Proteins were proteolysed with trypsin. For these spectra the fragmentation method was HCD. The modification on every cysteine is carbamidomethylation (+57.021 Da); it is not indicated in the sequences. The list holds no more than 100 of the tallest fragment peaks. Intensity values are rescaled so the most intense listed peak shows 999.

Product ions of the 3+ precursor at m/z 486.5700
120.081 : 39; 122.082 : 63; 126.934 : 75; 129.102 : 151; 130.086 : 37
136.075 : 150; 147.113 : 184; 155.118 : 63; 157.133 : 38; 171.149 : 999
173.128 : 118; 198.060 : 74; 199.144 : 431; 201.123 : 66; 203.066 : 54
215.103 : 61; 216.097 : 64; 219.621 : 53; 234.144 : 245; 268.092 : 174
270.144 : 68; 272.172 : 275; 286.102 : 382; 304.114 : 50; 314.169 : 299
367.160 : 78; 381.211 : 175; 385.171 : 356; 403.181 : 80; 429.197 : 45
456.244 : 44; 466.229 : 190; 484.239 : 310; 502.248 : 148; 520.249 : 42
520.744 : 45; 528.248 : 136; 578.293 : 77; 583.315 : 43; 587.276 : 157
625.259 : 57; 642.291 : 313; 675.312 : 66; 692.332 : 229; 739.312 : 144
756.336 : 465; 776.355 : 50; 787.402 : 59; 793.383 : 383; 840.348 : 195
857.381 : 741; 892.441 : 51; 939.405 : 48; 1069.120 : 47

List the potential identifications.
VVDSTVTNNM(ox)FSK, 99%

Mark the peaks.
[(120.08, "imm F"), (129.10, "y1-H2O"), (130.09, "y1-NH3"), (147.11, "y1"), (171.15, "a2"), (173.13, "int(TV-CO)"), (199.14, "b2"), (201.12, "int(TV)"), (203.07, "int(DS)"), (215.10, "int(VD)"), (216.10, "int(TN)"), (234.14, "y2"), (286.10, "int(DST-H2O)"), (304.11, "int(DST)"), (314.17, "b3"), (381.21, "y3"), (403.18, "int(VDST)"), (429.20, "y7++"), (484.24, "b5-H2O"), (502.25, "b5"), (520.25, "y9-H2O++"), (520.74, "y9-NH3++"), (528.25, "y4"), (578.29, "y5-CH4SO"), (583.32, "b6-H2O"), (625.26, "y5-NH3"), (642.29, "y5"), (692.33, "y6-CH4SO"), (739.31, "y6-NH3"), (756.34, "y6"), (793.38, "y7-CH4SO"), (840.35, "y7-NH3"), (857.38, "y7")]

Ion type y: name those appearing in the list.
y1, y2, y3, y4, y5, y6 and y7.

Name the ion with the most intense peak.
The peak at m/z 171.149 is the ion a2, which here means the first 2 residues (VV), charge 1+, minus CO.

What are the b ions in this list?
b2, b3 and b5.